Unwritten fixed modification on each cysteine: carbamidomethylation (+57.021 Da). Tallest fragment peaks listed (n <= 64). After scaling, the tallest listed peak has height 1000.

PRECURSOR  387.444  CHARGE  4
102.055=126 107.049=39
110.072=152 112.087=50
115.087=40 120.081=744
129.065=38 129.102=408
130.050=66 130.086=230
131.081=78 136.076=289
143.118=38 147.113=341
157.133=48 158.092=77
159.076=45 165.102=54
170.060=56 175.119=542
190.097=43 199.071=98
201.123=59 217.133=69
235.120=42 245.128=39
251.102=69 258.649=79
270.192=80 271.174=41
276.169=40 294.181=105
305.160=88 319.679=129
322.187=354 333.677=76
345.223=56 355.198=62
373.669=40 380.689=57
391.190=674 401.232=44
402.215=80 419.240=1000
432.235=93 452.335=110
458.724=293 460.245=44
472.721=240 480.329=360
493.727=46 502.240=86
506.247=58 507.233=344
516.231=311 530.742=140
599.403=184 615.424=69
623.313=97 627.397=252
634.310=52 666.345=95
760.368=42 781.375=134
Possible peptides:
- FQRPHDYSPPFR (prob. 0.99)
Modified residues: none | Molecular formula: C72H99N21O18 | Monoisotopic mass: 1545.7477 Da | Share of listed intensity explained: 55% | Backbone bonds with an ion: 8 of 11 | Protein: Glutamate receptor ionotropic, NMDA 2A (Grin2a, P35436) | Species: Mus musculus | Observed mass: 1545.747 Da | Stretches of unproven order: F1-R3, P4-H5
Peak annotations:
* 419.24 = y3
* 120.08 = Imm-F
* 391.19 = b6(2+)
* 175.12 = y1
* 322.19 = y2
* 507.23 = b8-H2O(2+)
* 136.08 = Imm-Y
* 472.72 = b7(2+)
* 110.07 = Imm-H
* 781.38 = b6
* 666.35 = b5
* 432.24 = b3
* 305.16 = y2-NH3
* 402.22 = y3-NH3
* 258.65 = y4(2+)
* 158.09 = y1-NH3
* 333.68 = b5(2+)
* 217.13 = PF-CO internal
* 251.10 = YS internal
* 506.25 = RPHD internal
* 112.09 = Imm-R-NH3
* 401.23 = y3-H2O
* 235.12 = PH internal
* 245.13 = PF internal

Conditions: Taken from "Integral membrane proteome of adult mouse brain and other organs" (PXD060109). Species of origin: Mus musculus. Conditions of this sample: genotype: wild type; material: forebrain; extract: integral membrane fraction (carbonate-extracted); time: adult. The digestion used trypsin.